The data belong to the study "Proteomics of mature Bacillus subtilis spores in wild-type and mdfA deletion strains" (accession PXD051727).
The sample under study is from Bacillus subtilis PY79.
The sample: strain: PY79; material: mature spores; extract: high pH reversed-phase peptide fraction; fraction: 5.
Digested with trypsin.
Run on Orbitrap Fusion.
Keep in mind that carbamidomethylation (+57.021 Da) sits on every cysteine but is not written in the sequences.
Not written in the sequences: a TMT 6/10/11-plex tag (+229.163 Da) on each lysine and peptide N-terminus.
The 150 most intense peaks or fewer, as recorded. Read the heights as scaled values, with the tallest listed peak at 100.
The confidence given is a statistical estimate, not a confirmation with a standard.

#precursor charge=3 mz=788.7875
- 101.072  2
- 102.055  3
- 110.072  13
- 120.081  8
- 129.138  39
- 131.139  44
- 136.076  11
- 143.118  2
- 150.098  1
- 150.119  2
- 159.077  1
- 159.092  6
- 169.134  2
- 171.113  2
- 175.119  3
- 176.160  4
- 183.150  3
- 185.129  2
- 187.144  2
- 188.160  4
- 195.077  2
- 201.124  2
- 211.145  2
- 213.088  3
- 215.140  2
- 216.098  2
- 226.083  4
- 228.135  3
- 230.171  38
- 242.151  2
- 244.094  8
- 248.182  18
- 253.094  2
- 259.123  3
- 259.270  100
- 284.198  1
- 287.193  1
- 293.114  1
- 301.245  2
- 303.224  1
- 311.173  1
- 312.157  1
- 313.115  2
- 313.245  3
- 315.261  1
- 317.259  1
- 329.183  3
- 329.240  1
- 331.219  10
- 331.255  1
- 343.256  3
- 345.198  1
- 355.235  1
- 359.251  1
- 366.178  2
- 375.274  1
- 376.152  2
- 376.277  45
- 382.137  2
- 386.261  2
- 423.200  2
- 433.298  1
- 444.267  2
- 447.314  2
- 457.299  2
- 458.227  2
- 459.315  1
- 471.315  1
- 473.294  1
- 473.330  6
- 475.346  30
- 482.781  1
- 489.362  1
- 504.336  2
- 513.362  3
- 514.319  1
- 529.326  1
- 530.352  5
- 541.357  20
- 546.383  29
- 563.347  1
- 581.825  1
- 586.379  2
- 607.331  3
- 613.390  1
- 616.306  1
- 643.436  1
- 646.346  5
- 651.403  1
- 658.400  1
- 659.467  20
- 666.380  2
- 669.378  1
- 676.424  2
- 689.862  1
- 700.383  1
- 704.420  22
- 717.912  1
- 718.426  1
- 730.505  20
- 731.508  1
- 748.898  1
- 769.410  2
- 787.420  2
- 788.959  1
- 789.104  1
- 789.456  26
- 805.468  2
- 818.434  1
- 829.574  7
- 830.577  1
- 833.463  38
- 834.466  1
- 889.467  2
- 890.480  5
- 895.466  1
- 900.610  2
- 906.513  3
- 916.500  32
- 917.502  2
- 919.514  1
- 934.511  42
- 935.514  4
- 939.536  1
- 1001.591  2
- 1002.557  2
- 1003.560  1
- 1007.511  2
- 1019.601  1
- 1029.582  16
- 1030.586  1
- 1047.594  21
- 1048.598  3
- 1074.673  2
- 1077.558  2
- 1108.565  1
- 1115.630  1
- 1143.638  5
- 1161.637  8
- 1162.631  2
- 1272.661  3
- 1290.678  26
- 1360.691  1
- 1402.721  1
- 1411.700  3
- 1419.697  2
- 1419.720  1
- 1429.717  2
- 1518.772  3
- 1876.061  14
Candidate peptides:
* TPLYETLNESSAVALAVK: 0.99
Calculated monoisotopic mass: 2363.3354 Da | Precursor mass error: +2.2 ppm | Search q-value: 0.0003 | Protein: Methylthioribose kinase (mtnK, O31663) | Location: 6-23 | Protein's organism: Bacillus subtilis | Measured neutral mass: 2363.341 Da
Matched peaks: 102.055: Imm-E | 129.138: tag reporter | 131.139: tag reporter | 136.076: Imm-Y | 143.118: internal AV-CO | 159.077: internal SA | 171.113: internal AV | 183.150: internal PL-CO | 185.129: internal AL | 187.144: internal TL-CO | 211.145: internal PL | 215.140: internal TL | 216.098: internal NE-CO | 226.083: internal NE-H2O | 228.135: internal LN | 230.171: cleaved tag | 242.151: internal AVA | 244.094: internal NE | 284.198: internal VAL | 293.114: internal YE | 303.224: a(1) | 311.173: internal TLN-H2O | 329.183: internal TLN | 331.219: b(1) | 355.235: internal AVAL | 359.251: y(1)-NH3 | 376.277: y(1) | 458.227: internal ETLN | 475.346: y(2) | 513.362: a(3) | 529.326: y(9)-NH3++ | 541.357: b(3) | 546.383: y(3) | 659.467: y(4) | 676.424: a(4) | 704.420: b(4) | 730.505: y(5) | 731.508: y(5) M+1 | 805.468: a(5) | 829.574: y(6) | 830.577: y(6) M+1 | 833.463: b(5) | 834.466: b(5) M+1 | 900.610: y(7) | 906.513: a(6) | 916.500: b(6)-H2O | 917.502: b(6)-H2O M+1 | 934.511: b(6) | 935.514: b(6) M+1 | 1019.601: a(7) | 1029.582: b(7)-H2O | 1030.586: b(7)-H2O M+1 | 1047.594: b(7) | 1048.598: b(7) M+1 | 1074.673: y(9) | 1143.638: b(8)-H2O | 1161.637: b(8) | 1162.631: b(8) M+1 | 1272.661: b(9)-H2O | 1290.678: b(9) | 1360.691: b(10)-NH3